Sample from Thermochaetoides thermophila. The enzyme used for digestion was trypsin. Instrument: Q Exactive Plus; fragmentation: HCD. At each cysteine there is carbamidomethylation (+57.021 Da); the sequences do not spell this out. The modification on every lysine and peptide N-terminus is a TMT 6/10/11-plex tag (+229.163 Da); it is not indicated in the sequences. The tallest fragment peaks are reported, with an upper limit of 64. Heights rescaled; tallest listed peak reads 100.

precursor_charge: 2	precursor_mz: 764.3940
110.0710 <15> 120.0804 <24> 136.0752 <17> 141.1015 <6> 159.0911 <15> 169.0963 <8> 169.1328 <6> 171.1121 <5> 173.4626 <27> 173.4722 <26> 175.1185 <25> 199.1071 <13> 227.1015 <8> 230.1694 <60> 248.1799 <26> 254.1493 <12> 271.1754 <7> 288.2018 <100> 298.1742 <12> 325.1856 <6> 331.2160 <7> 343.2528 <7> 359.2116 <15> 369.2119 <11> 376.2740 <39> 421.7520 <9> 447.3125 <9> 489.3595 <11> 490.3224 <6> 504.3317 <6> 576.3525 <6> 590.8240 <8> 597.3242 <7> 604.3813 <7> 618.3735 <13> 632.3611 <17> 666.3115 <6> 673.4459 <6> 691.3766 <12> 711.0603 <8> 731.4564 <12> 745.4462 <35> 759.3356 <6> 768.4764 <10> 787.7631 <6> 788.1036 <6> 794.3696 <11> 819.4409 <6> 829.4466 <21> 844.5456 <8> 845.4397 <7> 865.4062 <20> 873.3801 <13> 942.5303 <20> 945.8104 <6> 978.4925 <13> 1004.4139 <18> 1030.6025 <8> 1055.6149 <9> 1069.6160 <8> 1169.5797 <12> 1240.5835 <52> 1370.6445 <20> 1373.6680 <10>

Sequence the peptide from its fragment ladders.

Since the precursor at m/z 764.3940 has charge 2+, its neutral mass is 1526.773 Da.

The y series goes from the C-terminus, and its starting value is water plus a proton (19.018):
y1 175.1185: +156.1007 = R
y2 288.2018: +113.0833 = L/I
y? 1169.5797: +881.3779 = a gap (residues unknown)
What remains between the final y ion and the whole peptide (MH+)? 358.20 = E with the terminal +229.16

The b ions, taken from the N-terminus, build up from a proton (1.007):
b1 359.2116: +358.2043 = E with the terminal +229.16
b3 666.3115: +307.0999 = a gap that fits C(+57.02) + F (order open)
b4 794.3696: +128.0581 = Q
b5 865.4062: +71.0366 = A
b6 978.4925: +113.0863 = L/I
b8 1240.5835: +262.0910 = a gap that fits D + F, or M + M (order open)
Delta (MH+ - H2O - last b): 269.19 = a gap that fits L/I + R (order open)

These singly charged ions give only part of the sequence: E<307.0999>QAL<262.0910>LR. Leu and Ile weigh the same, so both are written L.

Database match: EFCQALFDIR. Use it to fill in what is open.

FC(+57.02) accounts for the 307.0999 gap (calc. 307.099).
FD accounts for the 262.0910 gap (calc. 262.095).
The peptide's calculated mass is 1526.775 Da.

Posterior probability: 99%
Fragment ions: F immonium at 120.08 | y1 at 175.12 | tag ion at 230.17 | y2-NH3 at 271.18 | y2 at 288.20 | a1 at 331.22 | b1 at 359.21 | b3 at 666.31 | b4 at 794.37 | b5 at 865.41 | b6 at 978.49 | y9 at 1169.58 | b8 at 1240.58